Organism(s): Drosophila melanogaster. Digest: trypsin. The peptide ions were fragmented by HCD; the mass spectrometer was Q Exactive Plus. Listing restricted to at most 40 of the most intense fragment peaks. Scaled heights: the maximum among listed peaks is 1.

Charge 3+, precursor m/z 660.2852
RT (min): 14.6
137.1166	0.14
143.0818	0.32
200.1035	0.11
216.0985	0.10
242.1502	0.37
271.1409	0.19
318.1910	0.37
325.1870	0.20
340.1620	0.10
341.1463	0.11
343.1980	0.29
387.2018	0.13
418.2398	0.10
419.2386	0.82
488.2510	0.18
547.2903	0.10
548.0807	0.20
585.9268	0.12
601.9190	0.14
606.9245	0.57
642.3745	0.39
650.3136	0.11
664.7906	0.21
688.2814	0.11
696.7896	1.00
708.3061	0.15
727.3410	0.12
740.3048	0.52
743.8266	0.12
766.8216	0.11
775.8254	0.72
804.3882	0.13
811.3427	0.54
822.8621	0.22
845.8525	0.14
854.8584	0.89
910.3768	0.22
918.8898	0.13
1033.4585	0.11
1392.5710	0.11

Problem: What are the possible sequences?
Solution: AAQSAASPM(+15.99)DNDQEERDK [99%]

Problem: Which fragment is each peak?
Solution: 696.7896 [y(11)²⁺], 854.8584 [y(15)²⁺], 775.8254 [y(13)²⁺], 811.3427 [y(14)²⁺], 740.3048 [y(12)²⁺], 143.0818 [b(2)], 910.3768 [y(16)-NH3²⁺], 822.8621 [y(15)-CH4SO²⁺], 664.7906 [y(11)-CH4SO²⁺], 271.1409 [b(3)], 708.3061 [y(12)-CH4SO²⁺], 845.8525 [y(15)-H2O²⁺], 804.3882 [y(6)], 918.8898 [y(16)²⁺], 743.8266 [y(13)-CH4SO²⁺], 200.1035 [internal AQ], 766.8216 [y(13)-H2O²⁺], 1033.4585 [y(8)], 1392.5710 [y(11)], 341.1463 [b(4)-NH3], 688.2814 [y(11)-NH3²⁺], 418.2398 [y(3)], 216.0985 [internal QS], 547.2903 [y(4)], 340.1620 [b(4)-H2O]

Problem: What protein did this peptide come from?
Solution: Caseinolytic protease chaperone subunit, isoform C (ClpX, A0A0B4LID7), residues 495 to 512.

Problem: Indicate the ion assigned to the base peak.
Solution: Ion: y(11)²⁺. m/z: 696.7896. Corresponds to the last 11 residues (PMDNDQEERDK), charge 2+.

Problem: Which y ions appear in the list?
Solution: y3, y4, y6, y8, y11, y12, y13, y14, y15 and y16.